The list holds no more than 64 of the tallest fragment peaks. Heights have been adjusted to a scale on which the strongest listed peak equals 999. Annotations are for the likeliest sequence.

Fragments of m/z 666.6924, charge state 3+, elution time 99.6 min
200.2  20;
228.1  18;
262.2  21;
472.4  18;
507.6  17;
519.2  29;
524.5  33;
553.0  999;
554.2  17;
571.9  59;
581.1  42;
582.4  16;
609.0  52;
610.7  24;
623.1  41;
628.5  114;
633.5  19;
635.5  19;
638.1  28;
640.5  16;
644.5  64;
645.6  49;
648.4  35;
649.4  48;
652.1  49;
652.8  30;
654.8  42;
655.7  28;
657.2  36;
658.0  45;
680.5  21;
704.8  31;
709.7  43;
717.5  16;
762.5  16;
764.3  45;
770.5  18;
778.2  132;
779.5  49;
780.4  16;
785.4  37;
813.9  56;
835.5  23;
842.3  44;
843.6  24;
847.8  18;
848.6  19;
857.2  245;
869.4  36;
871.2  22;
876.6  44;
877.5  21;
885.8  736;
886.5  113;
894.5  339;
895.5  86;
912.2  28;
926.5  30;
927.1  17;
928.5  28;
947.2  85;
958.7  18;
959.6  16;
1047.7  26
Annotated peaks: y2 = 262.2 | y9++ = 553.0 | b6 = 581.1 | y10++ = 610.7 | y17+++ = 628.5 | b7 = 680.5 | y13++ = 778.2 | b8 = 779.5 | b8 iso1 = 780.4 | y7 = 835.5 | y15++ = 857.2 | b9 = 894.5 | b9 iso1 = 895.5 | b17++ = 926.5
Rank 1: DGISAHVVDLRTVYPLDK
Confidence: very high, 99%
Elemental formula: C89H144N24O28
Theoretical neutral mass: 1997.0582 Da
Bond coverage: 10 of 17
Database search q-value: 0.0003
Organism: Bacillus subtilis

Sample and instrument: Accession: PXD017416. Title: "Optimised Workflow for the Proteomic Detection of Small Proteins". Derived from Bacillus subtilis subsp. subtilis str. 168. Proteins were digested with trypsin. The method of fragmentation was CID. Fragments were measured at unit resolution, so match them within 0.5 m/z.